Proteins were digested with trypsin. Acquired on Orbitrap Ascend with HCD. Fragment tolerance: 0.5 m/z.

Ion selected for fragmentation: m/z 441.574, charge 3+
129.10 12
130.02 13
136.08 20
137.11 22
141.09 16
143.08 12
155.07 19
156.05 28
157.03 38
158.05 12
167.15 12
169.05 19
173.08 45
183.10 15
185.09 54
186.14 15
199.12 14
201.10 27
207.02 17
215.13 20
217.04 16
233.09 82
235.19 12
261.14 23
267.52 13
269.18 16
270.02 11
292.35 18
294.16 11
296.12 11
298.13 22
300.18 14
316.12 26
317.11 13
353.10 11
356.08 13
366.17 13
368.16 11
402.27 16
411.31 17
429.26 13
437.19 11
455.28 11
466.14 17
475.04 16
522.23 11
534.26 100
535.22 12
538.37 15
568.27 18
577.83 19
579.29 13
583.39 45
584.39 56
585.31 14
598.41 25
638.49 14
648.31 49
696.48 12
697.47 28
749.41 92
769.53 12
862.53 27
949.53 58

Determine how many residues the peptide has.
The peptide has 11 residues.

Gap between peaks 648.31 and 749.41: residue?
The spacing of 101.10 matches threonine (T), whose residue mass is 101.05.

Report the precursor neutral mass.
1321.700 Da, from (m/z − 1.00728) × 3.

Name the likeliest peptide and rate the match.
FLISLTNPHDR(+10.01) [99%]

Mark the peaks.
{"y1-H2O": 167.15, "y1": 185.09, "a2": 233.09, "b2": 261.14, "y2": 300.18, "y3": 437.19, "y4": 534.26, "y4 iso1": 535.22, "y5": 648.31, "y6": 749.41, "y7": 862.53, "y8": 949.53}